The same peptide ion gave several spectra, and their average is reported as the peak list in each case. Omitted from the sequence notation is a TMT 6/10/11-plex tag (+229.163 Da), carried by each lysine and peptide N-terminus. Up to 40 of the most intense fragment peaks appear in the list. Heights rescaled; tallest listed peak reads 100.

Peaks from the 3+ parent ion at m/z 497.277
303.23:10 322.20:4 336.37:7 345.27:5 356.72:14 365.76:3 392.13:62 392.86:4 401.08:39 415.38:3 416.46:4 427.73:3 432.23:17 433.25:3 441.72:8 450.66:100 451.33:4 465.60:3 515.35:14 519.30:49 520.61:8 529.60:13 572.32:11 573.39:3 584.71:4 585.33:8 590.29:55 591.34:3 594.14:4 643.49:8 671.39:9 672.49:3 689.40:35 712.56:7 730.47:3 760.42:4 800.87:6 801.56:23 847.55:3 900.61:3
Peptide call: SVVQSAVASEQR [99%]
Formula: C59[13C]4H109N18[15N]O22 | Share of listed intensity explained: 85% | Bonds covered: 9 of 11
What each peak is: 303.23 = y2, 345.27 = y6 2+, 392.13 = b6-H2O 2+, 401.08 = b6 2+, 416.46 = b2, 432.23 = y3, 433.25 = y3 iso1, 450.66 = b7 2+, 515.35 = b3, 519.30 = y4, 529.60 = b9 2+ or y10-NH3 2+, 572.32 = y5-H2O, 585.33 = b10-H2O 2+, 590.29 = y5, 591.34 = y5 iso1, 643.49 = b4, 671.39 = y6-H2O, 672.49 = y6-H2O iso1, 689.40 = y6, 730.47 = b5, 760.42 = y7, 801.56 = b6, 847.55 = y8, 900.61 = b7

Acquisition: Sample from Zea mays. Ions fragmented via CID. Fragment tolerance: 0.5 m/z.